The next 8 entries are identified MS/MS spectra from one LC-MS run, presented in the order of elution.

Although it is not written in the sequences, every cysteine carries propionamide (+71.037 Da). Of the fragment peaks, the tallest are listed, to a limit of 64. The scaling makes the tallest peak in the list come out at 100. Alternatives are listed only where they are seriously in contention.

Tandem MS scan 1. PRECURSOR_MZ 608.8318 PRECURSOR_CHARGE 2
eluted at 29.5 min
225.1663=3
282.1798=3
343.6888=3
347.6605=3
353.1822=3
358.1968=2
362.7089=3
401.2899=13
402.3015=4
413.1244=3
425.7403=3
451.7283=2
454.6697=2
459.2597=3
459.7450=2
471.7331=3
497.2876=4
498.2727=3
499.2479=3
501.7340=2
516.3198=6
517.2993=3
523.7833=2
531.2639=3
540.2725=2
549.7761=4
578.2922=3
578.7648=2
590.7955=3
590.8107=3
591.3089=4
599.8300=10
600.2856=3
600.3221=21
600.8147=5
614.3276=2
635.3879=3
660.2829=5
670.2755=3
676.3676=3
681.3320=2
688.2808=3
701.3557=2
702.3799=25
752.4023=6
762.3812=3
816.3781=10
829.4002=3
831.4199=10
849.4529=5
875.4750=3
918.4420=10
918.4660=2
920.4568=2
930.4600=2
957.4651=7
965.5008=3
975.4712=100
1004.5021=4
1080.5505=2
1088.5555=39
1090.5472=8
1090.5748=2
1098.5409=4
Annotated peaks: 401.2899 is y3; 516.3198 is y4; 702.3799 is y6; 831.4199 is y7; 918.4420 is y8; 975.4712 is y9; 1088.5555 is y10; 701.3557 is b7; 816.3781 is b8; 957.4651 is y9-H2O; 282.1798 is b3-NH3; 599.8300 is prec-H2O(2+); 600.3221 is prec-NH3(2+)
Candidate sequences: {"KLGSEGEDLIR": 0.99}
Calculated monoisotopic mass: 1215.6459 Da; Matched intensity: 62%; Backbone bonds with an ion: 7 of 10; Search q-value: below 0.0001; From protein: Neutral amino acid transporter A (SLC1A4, P43007)

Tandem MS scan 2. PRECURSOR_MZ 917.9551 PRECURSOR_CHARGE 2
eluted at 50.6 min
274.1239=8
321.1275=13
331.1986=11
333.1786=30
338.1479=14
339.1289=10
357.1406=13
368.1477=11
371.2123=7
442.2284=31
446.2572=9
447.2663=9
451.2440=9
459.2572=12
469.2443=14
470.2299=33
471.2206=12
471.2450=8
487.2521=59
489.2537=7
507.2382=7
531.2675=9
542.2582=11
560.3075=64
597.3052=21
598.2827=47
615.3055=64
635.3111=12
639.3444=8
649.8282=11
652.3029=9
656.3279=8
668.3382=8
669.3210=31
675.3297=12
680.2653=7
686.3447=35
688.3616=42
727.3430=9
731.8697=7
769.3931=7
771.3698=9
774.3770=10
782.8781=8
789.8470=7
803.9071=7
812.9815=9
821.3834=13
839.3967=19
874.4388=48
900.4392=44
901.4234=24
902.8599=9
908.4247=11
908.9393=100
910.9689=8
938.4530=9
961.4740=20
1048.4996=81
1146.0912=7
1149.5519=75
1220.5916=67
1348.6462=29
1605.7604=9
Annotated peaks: 333.1786 is y3; 446.2572 is y4; 560.3075 is y5; 688.3616 is y6; 1048.4996 is y9; 1149.5519 is y10; 1220.5916 is y11; 1348.6462 is y12; 1605.7604 is y15; 487.2521 is b5; 615.3055 is b6; 686.3447 is b7; 874.4388 is b9; 961.4740 is b10; 357.1406 is b4-NH3; 469.2443 is b5-H2O; 470.2299 is b5-NH3; 597.3052 is b6-H2O; 598.2827 is b6-NH3; 668.3382 is b7-H2O; 669.3210 is b7-NH3; 769.3931 is b8-H2O; 459.2572 is a5; 908.9393 is prec-H2O(2+); 471.2206 is internal QNLD
Candidate sequences: {"QTSGLQATSSWQNLDAK": 0.99}
Calculated monoisotopic mass: 1833.8857 Da; Matched intensity: 68%; Backbone bonds with an ion: 11 of 16; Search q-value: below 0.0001; From protein: Roundabout homolog 2 (ROBO2, Q9HCK4)

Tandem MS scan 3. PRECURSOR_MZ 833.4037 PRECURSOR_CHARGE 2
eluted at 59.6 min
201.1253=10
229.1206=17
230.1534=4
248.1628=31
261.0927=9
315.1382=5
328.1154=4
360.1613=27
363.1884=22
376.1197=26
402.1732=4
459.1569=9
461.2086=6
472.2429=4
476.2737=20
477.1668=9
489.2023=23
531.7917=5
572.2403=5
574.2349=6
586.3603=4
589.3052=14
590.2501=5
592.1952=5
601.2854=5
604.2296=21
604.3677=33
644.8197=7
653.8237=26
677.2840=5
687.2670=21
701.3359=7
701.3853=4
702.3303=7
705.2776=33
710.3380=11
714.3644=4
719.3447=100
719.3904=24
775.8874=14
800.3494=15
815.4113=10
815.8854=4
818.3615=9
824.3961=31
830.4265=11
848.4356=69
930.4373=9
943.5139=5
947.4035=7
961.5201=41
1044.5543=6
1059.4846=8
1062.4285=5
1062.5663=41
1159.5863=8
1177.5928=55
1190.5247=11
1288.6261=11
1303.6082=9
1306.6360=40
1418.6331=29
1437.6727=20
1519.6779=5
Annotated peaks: 248.1628 is y2; 363.1884 is y3; 476.2737 is y4; 604.3677 is y5; 719.3904 is y6; 848.4356 is y7; 961.5201 is y8; 1062.5663 is y9; 531.7917 is y9(2+); 1177.5928 is y10; 589.3052 is y10(2+); 1306.6360 is y11; 653.8237 is y11(2+); 1437.6727 is y12; 719.3447 is y12(2+); 775.8874 is y13(2+); 229.1206 is b2; 360.1613 is b3; 489.2023 is b4; 604.2296 is b5; 705.2776 is b6; 818.3615 is b7; 947.4035 is b8; 1062.4285 is b9; 1190.5247 is b10; 1303.6082 is b11; 1418.6331 is b12; 1519.6779 is b13; 230.1534 is y2-H2O; 586.3603 is y5-H2O; 701.3853 is y6-H2O; 830.4265 is y7-H2O; 943.5139 is y8-H2O; 1044.5543 is y9-H2O; 1159.5863 is y10-H2O; 1288.6261 is y11-H2O; 644.8197 is y11-H2O(2+); 710.3380 is y12-H2O(2+); 687.2670 is b6-H2O; 800.3494 is b7-H2O; 201.1253 is a2; 461.2086 is a4; 677.2840 is a6; 824.3961 is prec-H2O(2+); 261.0927 is internal ME; 376.1197 is internal MED; 472.2429 is internal DKLD; 477.1668 is internal MEDT
Candidate sequences: {"DIMEDTIEDKLDTK": 0.99}
Calculated monoisotopic mass: 1664.7815 Da; Matched intensity: 91%; Backbone bonds with an ion: 13 of 13; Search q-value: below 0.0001; From protein: Syntaxin-binding protein 1 (STXBP1, P61764)

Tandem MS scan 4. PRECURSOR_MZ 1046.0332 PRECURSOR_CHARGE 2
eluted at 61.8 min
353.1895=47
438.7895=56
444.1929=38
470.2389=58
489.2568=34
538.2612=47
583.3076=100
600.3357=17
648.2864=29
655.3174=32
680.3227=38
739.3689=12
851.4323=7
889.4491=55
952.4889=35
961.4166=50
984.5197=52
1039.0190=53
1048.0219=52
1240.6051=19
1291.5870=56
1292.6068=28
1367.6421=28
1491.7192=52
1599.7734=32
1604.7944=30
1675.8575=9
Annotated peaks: 851.4323 is y7; 952.4889 is y8; 1291.5870 is y11; 1491.7192 is y13; 1604.7944 is y14; 1675.8575 is y15; 600.3357 is b6; 1240.6051 is b12; 583.3076 is b6-NH3; 739.3689 is b15-H2O(2+)
Candidate sequences: {"ISNTAISISDHTALAQFCK": 0.90}
Calculated monoisotopic mass: 2090.0466 Da; Matched intensity: 32%; Backbone bonds with an ion: 6 of 18; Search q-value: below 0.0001; From protein: Trifunctional purine biosynthetic protein adenosine-3 (GART, P22102)

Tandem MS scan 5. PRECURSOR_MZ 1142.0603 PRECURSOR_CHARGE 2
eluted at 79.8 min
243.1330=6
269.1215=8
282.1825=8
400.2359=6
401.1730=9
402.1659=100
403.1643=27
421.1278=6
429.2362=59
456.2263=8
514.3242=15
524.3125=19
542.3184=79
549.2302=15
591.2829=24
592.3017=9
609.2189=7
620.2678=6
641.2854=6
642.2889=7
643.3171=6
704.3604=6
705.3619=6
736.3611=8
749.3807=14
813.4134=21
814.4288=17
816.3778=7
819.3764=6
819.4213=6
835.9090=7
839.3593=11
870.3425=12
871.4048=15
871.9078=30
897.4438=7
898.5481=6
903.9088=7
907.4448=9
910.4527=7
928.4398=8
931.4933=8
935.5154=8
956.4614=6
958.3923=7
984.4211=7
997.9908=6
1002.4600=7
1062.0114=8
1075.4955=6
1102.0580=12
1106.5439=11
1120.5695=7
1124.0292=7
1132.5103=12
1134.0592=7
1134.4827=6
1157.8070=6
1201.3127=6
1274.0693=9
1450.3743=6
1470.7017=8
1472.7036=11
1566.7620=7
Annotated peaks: 591.2829 is y5; 704.3604 is y6; 819.3764 is y7; 1470.7017 is y14; 871.4048 is y16(2+); 429.2362 is b4; 542.3184 is b5; 813.4134 is b7; 910.4527 is b8; 401.1730 is y3-H2O; 402.1659 is y3-NH3; 282.1825 is b3-H2O; 524.3125 is b5-H2O; 514.3242 is a5; 243.1330 is internal EI; 871.9078 is y16(2+)+i
Candidate sequences: {"LSVEIPCPPAVSEADLATDER": 0.90}
Calculated monoisotopic mass: 2282.1100 Da; Matched intensity: 51%; Backbone bonds with an ion: 7 of 20; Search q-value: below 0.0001; From protein: Microtubule-associated protein 2 (MAP2, P11137)

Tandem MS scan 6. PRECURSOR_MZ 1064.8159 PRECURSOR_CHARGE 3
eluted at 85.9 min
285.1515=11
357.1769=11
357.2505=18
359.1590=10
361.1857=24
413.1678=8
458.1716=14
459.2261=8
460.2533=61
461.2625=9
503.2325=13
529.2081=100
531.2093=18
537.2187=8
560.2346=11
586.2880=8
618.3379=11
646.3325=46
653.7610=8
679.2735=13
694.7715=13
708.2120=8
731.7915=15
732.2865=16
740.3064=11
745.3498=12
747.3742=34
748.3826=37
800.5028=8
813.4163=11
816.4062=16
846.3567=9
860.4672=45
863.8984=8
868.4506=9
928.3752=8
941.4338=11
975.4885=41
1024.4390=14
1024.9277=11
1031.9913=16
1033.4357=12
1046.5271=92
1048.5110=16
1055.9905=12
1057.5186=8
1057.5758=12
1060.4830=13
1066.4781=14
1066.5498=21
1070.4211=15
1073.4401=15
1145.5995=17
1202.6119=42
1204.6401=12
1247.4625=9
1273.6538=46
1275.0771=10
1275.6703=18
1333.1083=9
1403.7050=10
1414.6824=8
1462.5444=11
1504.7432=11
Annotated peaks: 361.1857 is y3; 460.2533 is y4; 646.3325 is y5; 747.3742 is y6; 860.4672 is y7; 975.4885 is y8; 1046.5271 is y9; 1145.5995 is y10; 1202.6119 is y11; 1273.6538 is y12; 816.4062 is y15(2+); 458.1716 is b4; 529.2081 is b5; 740.3064 is b7; 1073.4401 is b10; 1275.0771 is y24-H2O(2+); 357.1769 is internal EAGV; 359.1590 is internal QTE
Candidate sequences: {"DPCAAPNEGFCSAGVQTEAGVADLTWVGER": 0.99}
Calculated monoisotopic mass: 3191.4288 Da; Matched intensity: 53%; Backbone bonds with an ion: 15 of 29; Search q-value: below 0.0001; From protein: Methylosome protein WDR77 (WDR77, Q9BQA1)

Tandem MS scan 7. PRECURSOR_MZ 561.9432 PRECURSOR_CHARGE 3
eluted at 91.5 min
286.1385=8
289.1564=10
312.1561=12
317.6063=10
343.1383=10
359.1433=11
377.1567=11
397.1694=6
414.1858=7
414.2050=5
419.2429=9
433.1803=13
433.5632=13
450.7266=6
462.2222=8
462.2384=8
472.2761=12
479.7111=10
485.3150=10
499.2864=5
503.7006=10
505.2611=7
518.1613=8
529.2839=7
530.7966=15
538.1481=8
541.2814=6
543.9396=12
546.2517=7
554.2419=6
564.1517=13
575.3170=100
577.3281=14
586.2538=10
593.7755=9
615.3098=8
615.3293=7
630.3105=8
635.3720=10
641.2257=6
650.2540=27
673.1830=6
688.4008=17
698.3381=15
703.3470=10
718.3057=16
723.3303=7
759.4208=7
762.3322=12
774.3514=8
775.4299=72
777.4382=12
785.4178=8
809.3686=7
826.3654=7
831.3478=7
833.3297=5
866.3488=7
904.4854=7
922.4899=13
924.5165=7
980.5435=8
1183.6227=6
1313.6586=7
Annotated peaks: 462.2384 is y4; 575.3170 is y5; 688.4008 is y6; 775.4299 is y7; 922.4899 is y8; 433.1803 is b4; 762.3322 is b7; 904.4854 is y8-H2O; 703.3470 is y13-H2O(2+); 312.1561 is b3-CH4SO; 698.3381 is b7-CH4SO
Candidate sequences: {"LM(+15.99)DGSEIFSLLESAR": 0.90}
Calculated monoisotopic mass: 1682.8185 Da; Matched intensity: 37%; Backbone bonds with an ion: 6 of 14; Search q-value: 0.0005; From protein: Band 4.1-like protein 3 (EPB41L3, Q9Y2J2)

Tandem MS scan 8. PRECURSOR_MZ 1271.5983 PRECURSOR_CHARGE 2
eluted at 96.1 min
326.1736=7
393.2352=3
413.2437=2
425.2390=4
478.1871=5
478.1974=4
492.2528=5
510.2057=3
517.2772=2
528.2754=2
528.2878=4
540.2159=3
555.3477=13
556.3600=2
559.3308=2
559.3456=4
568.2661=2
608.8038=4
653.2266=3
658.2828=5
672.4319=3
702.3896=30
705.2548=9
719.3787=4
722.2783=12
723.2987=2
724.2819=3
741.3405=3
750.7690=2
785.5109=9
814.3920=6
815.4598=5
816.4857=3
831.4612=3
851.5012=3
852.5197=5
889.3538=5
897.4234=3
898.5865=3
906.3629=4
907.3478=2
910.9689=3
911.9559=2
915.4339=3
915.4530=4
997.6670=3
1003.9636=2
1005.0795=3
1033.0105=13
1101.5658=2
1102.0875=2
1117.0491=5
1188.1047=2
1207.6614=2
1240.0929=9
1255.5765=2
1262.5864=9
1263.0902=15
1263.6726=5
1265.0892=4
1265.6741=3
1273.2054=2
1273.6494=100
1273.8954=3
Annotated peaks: 492.2528 is y4; 702.3896 is y6; 815.4598 is y7; 1207.6614 is y11; 910.9689 is y17(2+); 1033.0105 is y19(2+); 478.1974 is b4; 722.2783 is b6; 906.3629 is b8; 658.2828 is b6-CH4SO; 705.2548 is b6-NH3; 889.3538 is b8-NH3; 1262.5864 is prec-H2O(2+); 1263.0902 is prec-NH3(2+); 326.1736 is internal PLD; 425.2390 is internal PLDV
Candidate sequences: {"QFDSPM(+15.99)PSPFQGGSFTLPLDVMK": 0.90}
Calculated monoisotopic mass: 2541.1920 Da; Matched intensity: 33%; Backbone bonds with an ion: 7 of 22; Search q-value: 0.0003; From protein: Microtubule-associated protein 2 (MAP2, P11137)

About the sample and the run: Material from Homo sapiens was analysed. Sample conditions: material: cerebral cortex; clinical group: chronic traumatic encephalopathy; extract: sarkosyl-insoluble fraction. Protein digestion was performed with trypsin. MS used: timsTOF Pro.